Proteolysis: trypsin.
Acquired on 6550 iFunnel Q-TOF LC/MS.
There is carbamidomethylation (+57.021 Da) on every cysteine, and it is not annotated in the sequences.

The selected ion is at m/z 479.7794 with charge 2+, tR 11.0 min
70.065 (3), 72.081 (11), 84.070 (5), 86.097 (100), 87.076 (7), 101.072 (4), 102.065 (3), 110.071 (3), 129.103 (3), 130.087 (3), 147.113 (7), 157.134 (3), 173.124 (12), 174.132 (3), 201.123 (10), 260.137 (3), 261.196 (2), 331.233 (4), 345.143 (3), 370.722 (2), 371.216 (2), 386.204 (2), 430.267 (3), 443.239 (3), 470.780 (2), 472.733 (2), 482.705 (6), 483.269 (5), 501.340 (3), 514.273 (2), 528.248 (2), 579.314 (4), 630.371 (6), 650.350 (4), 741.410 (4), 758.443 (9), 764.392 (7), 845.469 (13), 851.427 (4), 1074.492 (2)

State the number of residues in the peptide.
Residues: 9.

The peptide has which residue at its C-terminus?
K, that is, lysine.

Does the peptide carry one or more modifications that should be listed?
None to report.

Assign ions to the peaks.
[(147.113, "y1"), (331.233, "y3"), (501.340, "y5"), (630.371, "y6"), (758.443, "y7"), (845.469, "y8"), (201.123, "b2"), (129.103, "y1-H2O"), (130.087, "y1-NH3"), (741.410, "y7-NH3"), (370.722, "y7-H2O²⁺"), (371.216, "y7-NH3²⁺"), (470.780, "prec-H2O²⁺"), (345.143, "int. SQE"), (72.081, "immonium V"), (86.097, "immonium L/I"), (101.072, "immonium Q")]

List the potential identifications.
ISQEAVALK
How sure: 0.99

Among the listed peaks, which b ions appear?
b2.